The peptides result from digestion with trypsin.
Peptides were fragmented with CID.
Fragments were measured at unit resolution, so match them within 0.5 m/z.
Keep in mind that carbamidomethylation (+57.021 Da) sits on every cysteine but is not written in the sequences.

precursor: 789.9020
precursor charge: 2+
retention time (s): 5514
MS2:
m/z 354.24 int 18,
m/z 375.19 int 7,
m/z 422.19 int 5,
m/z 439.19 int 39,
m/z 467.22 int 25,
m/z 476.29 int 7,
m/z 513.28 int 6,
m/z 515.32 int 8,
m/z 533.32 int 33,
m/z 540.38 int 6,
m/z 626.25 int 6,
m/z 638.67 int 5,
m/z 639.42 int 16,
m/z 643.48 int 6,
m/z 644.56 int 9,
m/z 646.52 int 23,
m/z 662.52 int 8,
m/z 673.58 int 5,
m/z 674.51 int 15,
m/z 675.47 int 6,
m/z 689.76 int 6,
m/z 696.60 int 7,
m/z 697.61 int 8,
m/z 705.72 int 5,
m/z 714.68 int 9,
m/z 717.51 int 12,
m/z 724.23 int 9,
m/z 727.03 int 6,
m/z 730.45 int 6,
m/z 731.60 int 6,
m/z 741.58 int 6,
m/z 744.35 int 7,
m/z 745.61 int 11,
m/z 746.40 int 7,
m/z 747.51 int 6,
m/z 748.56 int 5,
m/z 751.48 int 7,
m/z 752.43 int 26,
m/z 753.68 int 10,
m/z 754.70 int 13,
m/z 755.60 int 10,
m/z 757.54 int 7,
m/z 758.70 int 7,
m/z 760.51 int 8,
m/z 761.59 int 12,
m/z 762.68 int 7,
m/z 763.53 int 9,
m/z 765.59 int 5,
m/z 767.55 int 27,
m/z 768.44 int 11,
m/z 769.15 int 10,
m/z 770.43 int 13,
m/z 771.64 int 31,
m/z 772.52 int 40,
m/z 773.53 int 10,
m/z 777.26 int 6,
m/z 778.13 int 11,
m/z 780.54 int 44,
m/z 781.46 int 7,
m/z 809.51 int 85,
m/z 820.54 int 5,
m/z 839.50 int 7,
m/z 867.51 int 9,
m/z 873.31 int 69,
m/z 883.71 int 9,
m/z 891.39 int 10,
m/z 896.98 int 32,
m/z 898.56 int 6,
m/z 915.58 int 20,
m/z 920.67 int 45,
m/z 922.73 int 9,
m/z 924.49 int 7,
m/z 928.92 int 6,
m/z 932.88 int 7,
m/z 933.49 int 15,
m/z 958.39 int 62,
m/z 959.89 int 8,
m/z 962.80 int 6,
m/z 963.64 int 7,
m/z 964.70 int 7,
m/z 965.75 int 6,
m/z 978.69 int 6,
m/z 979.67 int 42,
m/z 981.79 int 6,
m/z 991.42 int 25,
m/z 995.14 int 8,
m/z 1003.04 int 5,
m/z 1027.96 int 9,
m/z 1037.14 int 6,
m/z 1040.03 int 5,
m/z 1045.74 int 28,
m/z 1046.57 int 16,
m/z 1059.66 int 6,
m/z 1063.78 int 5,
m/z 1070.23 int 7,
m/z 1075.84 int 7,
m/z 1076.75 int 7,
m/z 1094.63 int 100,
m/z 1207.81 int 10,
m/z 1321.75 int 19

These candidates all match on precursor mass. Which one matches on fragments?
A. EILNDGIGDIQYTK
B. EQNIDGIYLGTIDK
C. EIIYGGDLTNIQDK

B fits best. How many b and y ions match? 3 for A, 13 for B and 4 for C.

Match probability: 99%
Annotation:
ion	m/z
y10	1094.63
y7	809.51
precursor-18^2+	780.54
y9	979.67
y5	533.32
b7-18	752.43
b4-18	467.22
y6	646.52
y12	1321.75
b3-18	354.24
b6-18	639.42
b8	933.49
b7	770.43
y11	1207.81
y5-18	515.32
y3	375.19
y4	476.29